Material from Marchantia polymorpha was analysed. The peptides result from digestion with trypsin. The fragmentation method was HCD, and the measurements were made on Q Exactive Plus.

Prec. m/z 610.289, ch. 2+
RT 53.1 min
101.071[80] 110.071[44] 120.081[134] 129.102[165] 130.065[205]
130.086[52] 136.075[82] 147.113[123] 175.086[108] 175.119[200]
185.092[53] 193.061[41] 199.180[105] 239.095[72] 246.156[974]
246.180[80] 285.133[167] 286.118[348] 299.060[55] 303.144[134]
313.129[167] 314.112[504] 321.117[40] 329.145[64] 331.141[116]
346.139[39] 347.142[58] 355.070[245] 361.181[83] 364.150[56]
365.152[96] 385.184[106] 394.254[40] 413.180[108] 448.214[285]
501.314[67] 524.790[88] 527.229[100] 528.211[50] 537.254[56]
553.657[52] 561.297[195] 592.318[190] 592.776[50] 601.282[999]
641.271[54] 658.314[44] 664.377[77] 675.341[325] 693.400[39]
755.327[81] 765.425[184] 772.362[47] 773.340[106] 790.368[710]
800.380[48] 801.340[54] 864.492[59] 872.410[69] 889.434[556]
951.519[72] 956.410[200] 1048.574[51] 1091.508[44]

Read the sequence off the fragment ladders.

From precursor m/z 610.289 and charge 2+, the neutral mass comes to 1218.563 Da.

With water plus a proton (19.018) as the starting point, the y ladder from the C-terminus reads:
y1 175.119: +156.101 = R
y2 246.156: +71.037 = A
y3 361.181: +115.025 = D
y4 448.214: +87.033 = S
y5 561.297: +113.083 = L/I
y6 675.341: +114.044 = N
y7 790.368: +115.027 = D
y8 889.434: +99.066 = V
y(n) 1091.508: +202.074 = a gap that fits A + M, or D + S (order open)
The gap from the last y ion to the whole peptide (MH+) is 128.06, which corresponds to Q

b series, read from the N-terminus, beginning at a proton (1.007):
b(n) 331.141: +330.134 = a gap (residues unknown)
b(n) 772.362: +441.221 = a gap (residues unknown)

Putting the steps together: Q(202.074 Da)VDNLSDAR. This is not a full sequence. Mass does not tell L from I, so L stands for either.

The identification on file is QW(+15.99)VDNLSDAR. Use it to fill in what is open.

202.074 = W(+15.99) (calculated 202.074)
Peptide mass: 1218.563 Da (calculated).

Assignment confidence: 0.90
Peak annotations: 601.282 p-H2O 2+ | 246.156 y2 | 790.368 y7 | 889.434 y8 | 314.112 b2-NH3 | 675.341 y6 | 448.214 y4 | 175.119 y1 | 956.410 b8-H2O | 561.297 y5 | 313.129 b2-H2O | 303.144 a2 | 331.141 b2 | 413.180 b3-NH3 | 773.340 y7-NH3 | 527.229 b4-H2O | 361.181 y3 | 755.327 b6-NH3 | 101.071 a1 | 872.410 y8-NH3 | 329.145 int VDN | 537.254 y9-H2O 2+ | 641.271 b5-H2O | 528.211 b4-NH3 | 772.362 b6 | 658.314 y6-NH3 | 1091.508 y9